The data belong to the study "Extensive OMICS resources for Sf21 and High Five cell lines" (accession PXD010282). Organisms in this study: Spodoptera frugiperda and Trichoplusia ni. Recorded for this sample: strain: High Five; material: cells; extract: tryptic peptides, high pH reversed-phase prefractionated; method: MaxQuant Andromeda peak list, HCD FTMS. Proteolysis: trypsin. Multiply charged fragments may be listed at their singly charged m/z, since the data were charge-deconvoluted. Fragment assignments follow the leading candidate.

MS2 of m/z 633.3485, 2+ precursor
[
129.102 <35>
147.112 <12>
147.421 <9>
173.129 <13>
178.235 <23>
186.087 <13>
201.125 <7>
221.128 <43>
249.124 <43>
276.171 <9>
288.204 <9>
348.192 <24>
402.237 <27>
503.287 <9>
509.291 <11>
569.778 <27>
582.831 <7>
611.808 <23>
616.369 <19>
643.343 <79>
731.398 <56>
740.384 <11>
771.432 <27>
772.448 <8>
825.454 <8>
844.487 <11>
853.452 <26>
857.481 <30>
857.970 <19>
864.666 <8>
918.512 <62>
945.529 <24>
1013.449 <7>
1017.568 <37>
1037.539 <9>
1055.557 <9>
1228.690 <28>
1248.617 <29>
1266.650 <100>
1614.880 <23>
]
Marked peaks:
643.343,y5+
918.512,y7+
249.124,b2+
221.128,a2+
1017.568,y8+
771.432,y6+
348.192,b3+
509.291,y8++
288.204,y2+
582.831,y9++
Possible peptides:
* TFVFKPEELR (almost certain, 99%)
Modified residues: none; Elemental formula: C60H92N14O16; Monoisotopic mass: 1264.6816 Da; Neutral mass: 1264.682 Da